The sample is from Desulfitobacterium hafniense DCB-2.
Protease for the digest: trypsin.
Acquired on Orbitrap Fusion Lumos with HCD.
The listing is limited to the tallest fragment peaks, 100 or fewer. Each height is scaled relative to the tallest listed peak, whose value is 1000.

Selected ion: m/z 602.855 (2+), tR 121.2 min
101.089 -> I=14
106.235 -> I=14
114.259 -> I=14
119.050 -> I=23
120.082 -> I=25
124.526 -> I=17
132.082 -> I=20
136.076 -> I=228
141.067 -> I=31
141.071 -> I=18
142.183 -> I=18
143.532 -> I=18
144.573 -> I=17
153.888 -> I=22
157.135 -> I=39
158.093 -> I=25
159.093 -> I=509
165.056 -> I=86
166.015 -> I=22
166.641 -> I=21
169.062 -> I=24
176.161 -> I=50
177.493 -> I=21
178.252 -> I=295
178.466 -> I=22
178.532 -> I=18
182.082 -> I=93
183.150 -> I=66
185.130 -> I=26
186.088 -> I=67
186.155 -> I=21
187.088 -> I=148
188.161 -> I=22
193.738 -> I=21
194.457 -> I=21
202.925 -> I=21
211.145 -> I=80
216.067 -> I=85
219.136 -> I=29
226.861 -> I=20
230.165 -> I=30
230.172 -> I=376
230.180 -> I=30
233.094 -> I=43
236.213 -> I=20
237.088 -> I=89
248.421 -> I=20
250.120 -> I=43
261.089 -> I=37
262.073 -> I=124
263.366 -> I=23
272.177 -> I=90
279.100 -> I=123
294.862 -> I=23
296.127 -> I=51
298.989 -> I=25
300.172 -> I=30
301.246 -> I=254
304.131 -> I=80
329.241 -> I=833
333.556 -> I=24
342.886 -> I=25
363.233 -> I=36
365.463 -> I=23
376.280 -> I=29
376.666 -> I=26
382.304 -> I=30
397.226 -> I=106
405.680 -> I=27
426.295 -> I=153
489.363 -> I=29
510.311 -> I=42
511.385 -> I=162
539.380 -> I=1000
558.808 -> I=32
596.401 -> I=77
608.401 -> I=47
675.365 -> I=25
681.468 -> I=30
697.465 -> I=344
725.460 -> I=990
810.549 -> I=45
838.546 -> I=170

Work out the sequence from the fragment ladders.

Precursor record: m/z 602.855 | charge 2+ | neutral mass 1203.695 Da.

For the b series, read from the N-terminus and start from a proton (1.007):
b1 329.241: +328.234 = V with the terminal +229.16
b2 426.295: +97.054 = P
b3 539.380: +113.085 = L/I
b4 725.460: +186.080 = W
b5 838.546: +113.086 = L/I
How far from the last b ion to MH+ minus water? 348.15 = a gap (residues unknown)

From these steps alone: (tmt)-VPLWL{348.15}. L = Leu or Ile.

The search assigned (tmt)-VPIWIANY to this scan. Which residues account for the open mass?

ANY accounts for the 348.15 gap (calc. 348.143).
Peptide mass: 1203.685 Da (calculated).

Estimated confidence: 99%
Ions assigned:
136.076	immonium Y
157.135	int. IA-CO
158.093	int. AN-CO
159.093	immonium W
182.082	y1
183.150	int. PI-CO
185.130	int. IA
186.088	int. AN
211.145	int. PI
230.172	tag ion
272.177	int. IW-CO
279.100	y2-NH3
296.127	y2
300.172	int. IW
301.246	a1
329.241	b1
397.226	int. PIW
426.295	b2
510.311	int. PIWI
511.385	a3
539.380	b3
697.465	a4
725.460	b4
810.549	a5
838.546	b5